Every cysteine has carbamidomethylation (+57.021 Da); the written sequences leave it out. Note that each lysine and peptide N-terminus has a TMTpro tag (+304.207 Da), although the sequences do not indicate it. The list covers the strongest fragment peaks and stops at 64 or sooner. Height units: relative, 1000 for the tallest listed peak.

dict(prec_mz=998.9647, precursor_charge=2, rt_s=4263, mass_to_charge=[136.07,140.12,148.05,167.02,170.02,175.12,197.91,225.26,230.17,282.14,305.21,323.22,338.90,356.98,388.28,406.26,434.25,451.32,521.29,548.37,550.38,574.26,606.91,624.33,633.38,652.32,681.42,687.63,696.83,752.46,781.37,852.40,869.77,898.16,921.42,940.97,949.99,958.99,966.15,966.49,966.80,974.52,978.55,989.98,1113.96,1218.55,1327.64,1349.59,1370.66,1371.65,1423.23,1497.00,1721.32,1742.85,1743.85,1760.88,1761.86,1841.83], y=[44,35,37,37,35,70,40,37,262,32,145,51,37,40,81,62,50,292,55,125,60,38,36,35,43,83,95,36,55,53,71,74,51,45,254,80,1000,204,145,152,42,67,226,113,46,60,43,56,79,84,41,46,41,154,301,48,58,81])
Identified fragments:
* 305.21 = intact tag
* 406.26 = a1
* 434.25 = b1
* 451.32 = y1
* 521.29 = b2
* 550.38 = y2
* 624.33 = a3
* 652.32 = b3
* 681.42 = y3
* 752.46 = y4
* 781.37 = b4
* 852.40 = b5
* 921.42 = b6-H3PO4
* 949.99 = parent-H3PO4(2+)
* 978.55 = y6
* 989.98 = parent-H2O(2+)
* 1218.55 = b9-H3PO4
* 1349.59 = b10-H3PO4
Proposed peptide: ESMEAS[Phospho]PEAMVK (prob. 0.90)
Formula: C69[13C]14H140N15[15N]4O30PS2
Calculated mass: 1995.9544 Da
Precursor error: -19.8 ppm
Bond coverage: 10 of 11
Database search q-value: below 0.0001
Taxon: Homo sapiens
Measured neutral mass: 1995.915 Da
Order taken from the database: P7-E8

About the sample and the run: Species in the dataset: Homo sapiens and Bos taurus. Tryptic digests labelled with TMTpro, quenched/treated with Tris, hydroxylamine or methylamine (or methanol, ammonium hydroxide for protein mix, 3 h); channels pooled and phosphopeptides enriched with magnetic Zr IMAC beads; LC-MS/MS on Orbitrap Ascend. Recorded for this sample: strain: Expi293; material: cell line tryptic peptides; treatment: pooled quench conditions; extract: phosphopeptide enriched (Zr IMAC); pooled channels: Tris, hydroxylamine, methylamine quench. Peptides were generated by digestion with trypsin. The peptide ions were fragmented by HCD; the mass spectrometer was Orbitrap Ascend.